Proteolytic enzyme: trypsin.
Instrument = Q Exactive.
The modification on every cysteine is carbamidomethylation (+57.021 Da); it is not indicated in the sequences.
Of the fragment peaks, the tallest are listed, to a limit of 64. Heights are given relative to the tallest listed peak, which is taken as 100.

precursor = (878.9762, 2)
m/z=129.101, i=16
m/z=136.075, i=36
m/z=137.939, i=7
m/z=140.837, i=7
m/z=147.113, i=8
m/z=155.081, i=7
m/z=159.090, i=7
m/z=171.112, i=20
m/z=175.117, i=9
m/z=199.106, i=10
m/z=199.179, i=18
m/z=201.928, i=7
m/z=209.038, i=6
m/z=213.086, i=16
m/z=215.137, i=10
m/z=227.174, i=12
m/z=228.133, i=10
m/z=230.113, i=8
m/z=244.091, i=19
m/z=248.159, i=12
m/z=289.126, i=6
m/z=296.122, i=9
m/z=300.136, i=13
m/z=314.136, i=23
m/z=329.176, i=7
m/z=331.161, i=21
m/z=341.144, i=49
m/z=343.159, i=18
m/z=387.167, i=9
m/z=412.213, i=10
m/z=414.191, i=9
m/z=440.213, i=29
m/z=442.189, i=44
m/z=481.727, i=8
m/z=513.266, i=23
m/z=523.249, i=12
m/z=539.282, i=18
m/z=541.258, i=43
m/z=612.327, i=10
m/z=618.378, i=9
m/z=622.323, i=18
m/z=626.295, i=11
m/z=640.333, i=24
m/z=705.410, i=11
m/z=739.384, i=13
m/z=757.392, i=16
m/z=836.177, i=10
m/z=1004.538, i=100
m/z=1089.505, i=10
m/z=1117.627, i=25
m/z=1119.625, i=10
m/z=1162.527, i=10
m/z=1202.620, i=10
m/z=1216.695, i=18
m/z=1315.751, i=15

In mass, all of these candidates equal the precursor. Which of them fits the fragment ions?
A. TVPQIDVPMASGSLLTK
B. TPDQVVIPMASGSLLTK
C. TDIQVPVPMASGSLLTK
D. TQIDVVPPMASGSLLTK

Answer: B
Matched b and y ions stand at 5 for A, 13 for B, 5 for C and 6 for D.

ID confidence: 99%
Peak labels: 147.113 = y(1), 248.159 = y(2), 618.378 = y(6), 705.410 = y(7), 1004.538 = y(10), 1117.627 = y(11), 1216.695 = y(12), 1315.751 = y(13), 199.106 = b(2), 314.136 = b(3), 442.189 = b(4), 541.258 = b(5), 640.333 = b(6), 129.101 = y(1)-H2O, 296.122 = b(3)-H2O, 523.249 = b(5)-H2O, 622.323 = b(6)-H2O, 171.112 = a(2), 513.266 = a(5), 612.327 = a(6), 199.179 = internal LL-CO, 213.086 = internal PD, 215.137 = internal LT, 227.174 = internal LL, 228.133 = internal QV, 244.091 = internal DQ, 300.136 = internal PMA, 341.144 = internal PDQ, 343.159 = internal DQV, 387.167 = internal PMAS, 440.213 = internal PDQV, 539.282 = internal PDQVV